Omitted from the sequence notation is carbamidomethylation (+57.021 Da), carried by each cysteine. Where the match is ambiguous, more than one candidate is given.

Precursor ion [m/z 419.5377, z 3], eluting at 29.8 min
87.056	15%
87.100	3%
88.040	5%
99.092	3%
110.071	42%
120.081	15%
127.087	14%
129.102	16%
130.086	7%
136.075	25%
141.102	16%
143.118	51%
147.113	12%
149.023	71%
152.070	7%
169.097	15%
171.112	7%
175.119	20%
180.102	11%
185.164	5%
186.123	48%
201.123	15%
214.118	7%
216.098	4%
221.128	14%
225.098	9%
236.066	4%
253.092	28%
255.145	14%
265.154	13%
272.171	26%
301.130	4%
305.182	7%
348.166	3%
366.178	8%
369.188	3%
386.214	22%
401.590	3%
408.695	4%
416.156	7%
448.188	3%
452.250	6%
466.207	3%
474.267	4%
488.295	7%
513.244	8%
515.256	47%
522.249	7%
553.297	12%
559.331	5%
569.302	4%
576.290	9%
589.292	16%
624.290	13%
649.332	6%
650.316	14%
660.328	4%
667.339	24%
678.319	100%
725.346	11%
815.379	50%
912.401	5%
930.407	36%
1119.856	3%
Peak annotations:
ion	m/z
a1	87.056
Imm-D	88.040
Imm-H	110.071
Imm-Y	136.075
y1	175.119
a2	186.123
b2	214.118
int. DH-CO	225.098
int. DH	253.092
y2-NH3	255.145
y2	272.171
int. HY	301.130
int. IDH	366.178
y3-NH3	369.188
y3	386.214
int. DHY	416.156
y8-H2O 2+	513.244
y4	515.256
y8 2+	522.249
y5	678.319
y6	815.379
y7-H2O	912.401
y7	930.407
Peptide: NVIDHYENPR (prob. 99%)
Formula: C54H81N17O18 | Calculated monoisotopic mass: 1255.5945 Da | Organism: Schistosoma mansoni
Likely interfering peptide: GLNTFGTK/2 at m/z 419.23, with y1 147.113, b2 171.112, y3 305.182, y4 452.250, y5 553.297, y6 667.339

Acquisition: Source species: Schistosoma mansoni. Reanalysis of shotgun proteomics data from dissected esophageal fragments of adult Schistosoma mansoni worms, aimed at characterising esophageal gland proteins (such as MEG proteins) as potential vaccine antigens. The original design compared esophageal fragments with the posterior male body as a reference proteome. Sample conditions: material: esophageal fragment of adult worm; time: adult, 45 days after mouse infection. The proteins underwent trypsin digestion. Spectrometer: Q Exactive HF.